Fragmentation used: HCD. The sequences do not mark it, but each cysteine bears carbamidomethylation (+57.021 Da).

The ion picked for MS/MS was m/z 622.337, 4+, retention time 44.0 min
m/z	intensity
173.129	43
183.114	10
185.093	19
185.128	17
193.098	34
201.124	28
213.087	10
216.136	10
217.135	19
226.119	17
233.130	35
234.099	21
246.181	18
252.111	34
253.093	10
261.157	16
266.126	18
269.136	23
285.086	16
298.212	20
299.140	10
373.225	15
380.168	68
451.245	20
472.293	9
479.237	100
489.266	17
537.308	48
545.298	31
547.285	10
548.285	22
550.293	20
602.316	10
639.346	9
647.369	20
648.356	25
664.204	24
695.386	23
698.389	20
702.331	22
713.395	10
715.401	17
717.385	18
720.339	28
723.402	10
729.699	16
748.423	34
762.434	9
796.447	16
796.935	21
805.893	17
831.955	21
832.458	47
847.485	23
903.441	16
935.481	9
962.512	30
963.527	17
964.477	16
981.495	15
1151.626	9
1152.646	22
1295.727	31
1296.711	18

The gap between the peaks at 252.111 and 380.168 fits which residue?
They sit 128.057 apart, and that matches glutamine (Q) (residue mass 128.059).

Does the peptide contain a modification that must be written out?
No, none.

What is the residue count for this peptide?
24 residues long.

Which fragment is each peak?
y2 +VK = 246.181, y6 = 647.369, y7 +T = 748.423, y8 +V = 847.485, y9 +D = 962.512, y10++ +H = 550.293, y12++ +PV = 648.356, b3 +GGH = 252.111, b4 +Q = 380.168, b5 +V = 479.237, b8 +PGS = 720.339, b10 +PF = 964.477, b16+++ = 547.285, y12-H2O++ = 639.346, b3-H2O = 234.099, b8-H2O = 702.331, a5 = 451.245, int. PFK = 373.225, int. PFKV = 472.293, int. PVHDV = 548.285

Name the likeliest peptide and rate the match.
GGHQVPGSPFKVPVHDVTDASKVK
Est. probability: 0.99

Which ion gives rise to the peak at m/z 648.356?
Ion y12++ is the peak at m/z 648.356: the last 12 residues (PVHDVTDASKVK), charge 2+.